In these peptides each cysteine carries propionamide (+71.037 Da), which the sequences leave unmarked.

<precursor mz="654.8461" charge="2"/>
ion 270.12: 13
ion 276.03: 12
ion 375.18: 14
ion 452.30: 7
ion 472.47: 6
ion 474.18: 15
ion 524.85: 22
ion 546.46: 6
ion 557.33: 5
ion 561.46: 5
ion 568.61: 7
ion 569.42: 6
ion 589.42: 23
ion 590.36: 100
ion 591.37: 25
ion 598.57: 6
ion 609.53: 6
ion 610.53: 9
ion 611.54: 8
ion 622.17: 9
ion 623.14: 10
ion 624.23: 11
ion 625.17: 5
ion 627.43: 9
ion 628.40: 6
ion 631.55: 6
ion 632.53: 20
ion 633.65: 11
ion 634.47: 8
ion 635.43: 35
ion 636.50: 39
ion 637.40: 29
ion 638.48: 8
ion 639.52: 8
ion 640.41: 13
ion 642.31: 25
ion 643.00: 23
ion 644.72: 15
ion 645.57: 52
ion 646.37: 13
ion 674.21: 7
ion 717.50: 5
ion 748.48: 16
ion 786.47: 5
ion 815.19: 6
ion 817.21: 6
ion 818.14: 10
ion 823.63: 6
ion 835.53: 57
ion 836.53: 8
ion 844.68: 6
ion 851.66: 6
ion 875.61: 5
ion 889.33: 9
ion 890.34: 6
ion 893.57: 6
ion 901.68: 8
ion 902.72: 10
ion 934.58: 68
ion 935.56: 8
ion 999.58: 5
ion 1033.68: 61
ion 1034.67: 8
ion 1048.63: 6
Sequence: TCVVSLPVEYK
ID confidence: 0.99
Modified residues: only the fixed ones
Monoisotopic mass: 1307.6795 Da
Intensity explained: 37%
Backbone bonds with an ion: 6 of 10
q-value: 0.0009
Protein match: Cytosol non-specific dipeptidase (pepD, Q189Q4)
Position in protein: 186-196
Organism: Clostridioides difficile
Peak labels:
635.43: y_5+
748.48: y_6+
835.53: y_7+
934.58: y_8+
1033.68: y_9+
276.03: b_2+
375.18: b_3+
474.18: b_4+
561.46: b_5+
999.58: b_9+
645.57: precursor-H2O++
836.53: y_7+ iso1
935.56: y_8+ iso1
1034.67: y_9+ iso1

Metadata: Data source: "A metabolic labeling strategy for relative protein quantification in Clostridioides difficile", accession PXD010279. In terms of species, the sample is from Clostridioides difficile 630. Conditions of this sample: strain: 630Δerm; material: cells; extract: cytosolic protein fraction; medium: brain heart infusion (BHI) complex medium; time: late exponential phase; internal standard: 15N-labelled cells grown on 15N-CDCM. The enzyme used for digestion was trypsin. Acquired on LTQ Orbitrap Velos with CID. Fragment m/z values are accurate only to about 0.5.